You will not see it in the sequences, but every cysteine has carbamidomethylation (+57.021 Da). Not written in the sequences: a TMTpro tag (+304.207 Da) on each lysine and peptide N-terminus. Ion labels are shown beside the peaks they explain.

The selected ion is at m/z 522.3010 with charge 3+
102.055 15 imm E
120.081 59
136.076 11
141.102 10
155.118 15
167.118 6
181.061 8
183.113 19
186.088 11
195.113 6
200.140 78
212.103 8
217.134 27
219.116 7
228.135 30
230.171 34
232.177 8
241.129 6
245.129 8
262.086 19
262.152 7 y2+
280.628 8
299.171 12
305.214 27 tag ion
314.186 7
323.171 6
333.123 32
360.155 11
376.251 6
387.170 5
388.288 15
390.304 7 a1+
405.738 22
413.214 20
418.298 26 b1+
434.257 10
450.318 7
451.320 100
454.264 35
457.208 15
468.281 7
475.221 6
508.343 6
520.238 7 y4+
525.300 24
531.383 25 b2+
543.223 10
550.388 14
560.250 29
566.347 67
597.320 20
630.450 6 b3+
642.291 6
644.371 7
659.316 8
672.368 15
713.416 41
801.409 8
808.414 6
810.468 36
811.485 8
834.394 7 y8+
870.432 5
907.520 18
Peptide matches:
1. IIVTGGSLEESR (0.90)
Formula: C61[13C]7H118N16[15N]2O23; Error: +1.2 ppm; Bond coverage: 6 of 11; Precursor neutral mass: 1563.881 Da; Order taken from the database: G5-L8, S11-R12

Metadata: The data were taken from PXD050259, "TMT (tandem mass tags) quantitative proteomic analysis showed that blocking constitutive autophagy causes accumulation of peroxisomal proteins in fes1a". Source organism: Arabidopsis thaliana. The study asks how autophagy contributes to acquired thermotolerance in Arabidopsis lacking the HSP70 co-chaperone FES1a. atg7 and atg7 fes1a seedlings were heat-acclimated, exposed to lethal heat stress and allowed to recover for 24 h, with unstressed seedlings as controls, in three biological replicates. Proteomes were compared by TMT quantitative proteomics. Sample conditions: material: seedlings; medium: MS solid medium. Protein cleavage by trypsin. Mass spectrometer Q Exactive HF, fragmentation HCD.